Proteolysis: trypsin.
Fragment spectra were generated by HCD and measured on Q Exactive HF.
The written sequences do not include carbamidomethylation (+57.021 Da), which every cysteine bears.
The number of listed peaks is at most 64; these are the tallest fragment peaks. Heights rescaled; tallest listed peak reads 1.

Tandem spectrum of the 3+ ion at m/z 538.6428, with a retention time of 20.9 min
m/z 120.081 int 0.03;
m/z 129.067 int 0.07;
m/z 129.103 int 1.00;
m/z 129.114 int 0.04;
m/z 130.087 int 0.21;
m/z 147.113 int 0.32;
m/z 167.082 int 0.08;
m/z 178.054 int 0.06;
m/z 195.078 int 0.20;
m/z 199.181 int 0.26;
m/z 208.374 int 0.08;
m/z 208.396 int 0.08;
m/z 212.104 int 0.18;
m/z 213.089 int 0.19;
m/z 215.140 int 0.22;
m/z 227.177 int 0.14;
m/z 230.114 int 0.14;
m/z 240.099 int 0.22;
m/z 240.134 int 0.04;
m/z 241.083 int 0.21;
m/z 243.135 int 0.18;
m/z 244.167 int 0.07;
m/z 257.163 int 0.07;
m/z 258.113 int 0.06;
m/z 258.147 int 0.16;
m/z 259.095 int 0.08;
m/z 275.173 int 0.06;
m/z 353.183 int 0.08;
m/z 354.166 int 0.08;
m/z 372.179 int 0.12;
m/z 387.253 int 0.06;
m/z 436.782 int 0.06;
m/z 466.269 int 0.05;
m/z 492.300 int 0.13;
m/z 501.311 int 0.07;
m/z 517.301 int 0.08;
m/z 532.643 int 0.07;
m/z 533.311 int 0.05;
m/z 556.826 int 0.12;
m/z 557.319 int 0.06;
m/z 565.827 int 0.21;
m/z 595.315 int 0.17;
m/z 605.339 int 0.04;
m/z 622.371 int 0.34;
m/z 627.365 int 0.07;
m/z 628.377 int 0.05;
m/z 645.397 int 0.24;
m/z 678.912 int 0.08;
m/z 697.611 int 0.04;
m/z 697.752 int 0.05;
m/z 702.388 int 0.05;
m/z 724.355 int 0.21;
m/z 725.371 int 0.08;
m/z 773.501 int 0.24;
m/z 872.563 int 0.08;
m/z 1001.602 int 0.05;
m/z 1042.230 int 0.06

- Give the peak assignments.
  147.113 y1 +K
275.173 y2 +Q
517.301 y4 +EL
645.397 y5 +K
773.501 y6 +K
387.253 y6²⁺
872.563 y7 +V
436.782 y7²⁺
1001.602 y8 +E
501.311 y8²⁺
565.827 y9²⁺ +E
622.371 y10²⁺ +L
678.912 y11²⁺ +L
258.113 b2 +QE
129.103 y1-H2O
130.087 y1-NH3
257.163 y2-H2O
258.147 y2-NH3
628.377 y5-NH3
492.300 y8-H2O²⁺
556.826 y9-H2O²⁺
557.319 y9-NH3²⁺
240.099 b2-H2O
241.083 b2-NH3
353.183 b3-H2O
354.166 b3-NH3
466.269 b4-H2O
595.315 b5-H2O
724.355 b6-H2O
230.114 a2
532.643 precursor-H2O³⁺
199.181 internal-LL-CO
215.140 internal-EL-CO
227.177 internal-LL
243.135 internal-EL
259.095 internal-EE
372.179 internal-LEE

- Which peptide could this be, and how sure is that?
  QELLEEVKKELQK
Assignment confidence: 99%

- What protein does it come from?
  Vasodilator-stimulated phosphoprotein (VASP, P50552), residues 349 to 361.

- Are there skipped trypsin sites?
  Number missed: 2, directly after K8 and K9.

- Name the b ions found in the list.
  b2.

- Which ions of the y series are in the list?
  y1, y2, y4, y5, y6, y7, y8, y9, y10 and y11.